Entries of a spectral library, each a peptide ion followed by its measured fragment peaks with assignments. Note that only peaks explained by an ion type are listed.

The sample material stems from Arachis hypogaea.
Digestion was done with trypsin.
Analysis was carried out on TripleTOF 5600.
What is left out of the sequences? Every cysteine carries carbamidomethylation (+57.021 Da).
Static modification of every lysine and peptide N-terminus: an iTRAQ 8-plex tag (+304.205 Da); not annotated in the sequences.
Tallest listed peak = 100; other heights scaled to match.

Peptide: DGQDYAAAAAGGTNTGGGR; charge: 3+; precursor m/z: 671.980
1096.529 (7%) = b8
1025.475 (12%) = b7
989.462 (6%) = y12
954.438 (49%) = b6
926.451 (4%) = a6
918.431 (27%) = y11
883.408 (14%) = b5
847.399 (38%) = y10
829.390 (6%) = y10-H2O
776.364 (67%) = y9
758.356 (4%) = y9-H2O
720.343 (100%) = b4
719.348 (26%) = y8
702.325 (4%) = b4-H2O
701.326 (4%) = y8-H2O
662.317 (7%) = y7
605.312 (12%) = b3
561.276 (9%) = y6
447.238 (8%) = y5
430.202 (5%) = y5-NH3
420.238 (21%) = b1
346.181 (9%) = y4
305.210 (5%) = cleaved tag
272.136 (4%) = y3-NH3
175.121 (7%) = y1
158.092 (5%) = y1-NH3
143.081 (8%) = AA internal
136.075 (59%) = imm. Y
Probability correct: 99%

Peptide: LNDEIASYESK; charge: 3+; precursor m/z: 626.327
1047.555 (21%) = b7
1029.556 (27%) = b7-H2O
889.482 (21%) = b5
776.423 (89%) = b4
647.357 (37%) = b3
538.341 (52%) = y2
451.307 (76%) = y1
136.077 (100%) = imm. Y
Probability correct: 98%

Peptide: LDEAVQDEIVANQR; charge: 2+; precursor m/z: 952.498
1486.708 (20%) = y13
1371.678 (31%) = y12
1353.692 (24%) = y12-H2O
1204.582 (29%) = b8
1072.511 (19%) = y9
943.982 (24%) = p-NH3^2
943.490 (19%) = p-H2O^2
832.466 (27%) = b5
829.455 (26%) = y7
733.406 (26%) = b4
662.362 (26%) = b3
587.325 (30%) = y5
533.321 (100%) = b2
418.289 (57%) = b1
175.117 (47%) = y1
Probability correct: 99%

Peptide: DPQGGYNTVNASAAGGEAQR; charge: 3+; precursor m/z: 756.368
1137.550 (13%) = b8
1130.534 (7%) = y12
1119.530 (26%) = b8-H2O
1036.517 (11%) = b7
1031.485 (43%) = y11
922.456 (18%) = b6
917.456 (16%) = y10
846.409 (14%) = y9
759.395 (18%) = b5
759.369 (25%) = y8
702.376 (7%) = b4
688.346 (15%) = y7
645.357 (9%) = b3
617.302 (38%) = y6
420.239 (100%) = b1
374.216 (8%) = y3
344.160 (10%) = NASA internal
340.162 (7%) = PQGG internal
315.132 (8%) = AGGE internal
305.211 (7%) = cleaved tag
303.178 (6%) = y2
243.109 (6%) = QGG internal
226.118 (6%) = PQ internal
186.086 (9%) = QG internal
175.121 (11%) = y1
158.094 (7%) = y1-NH3
136.077 (18%) = imm. Y
Probability correct: 99%

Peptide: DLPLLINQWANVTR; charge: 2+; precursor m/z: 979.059
1424.796 (59%) = y12
1327.755 (8%) = y11
1214.640 (10%) = y10
1101.599 (9%) = y9
988.507 (16%) = y8
970.056 (19%) = p-H2O^2
856.560 (7%) = b5
746.408 (9%) = y6
743.456 (12%) = b4
630.367 (8%) = b3
533.316 (38%) = b2
505.323 (19%) = a2
489.270 (7%) = y4
420.231 (100%) = b1
305.211 (18%) = cleaved tag
Probability correct: 99%

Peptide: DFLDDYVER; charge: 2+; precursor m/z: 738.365
1073.521 (14%) = b6
1056.498 (40%) = y8
910.453 (17%) = b5
909.436 (11%) = y7
796.334 (7%) = y6
795.428 (23%) = b4
681.320 (68%) = y5
567.316 (18%) = b2
566.297 (100%) = y4
539.313 (11%) = a2
420.233 (57%) = b1
386.204 (9%) = y3-NH3
287.136 (12%) = y2-NH3
175.119 (64%) = y1
158.092 (7%) = y1-NH3
136.075 (30%) = imm. Y
Probability correct: 99%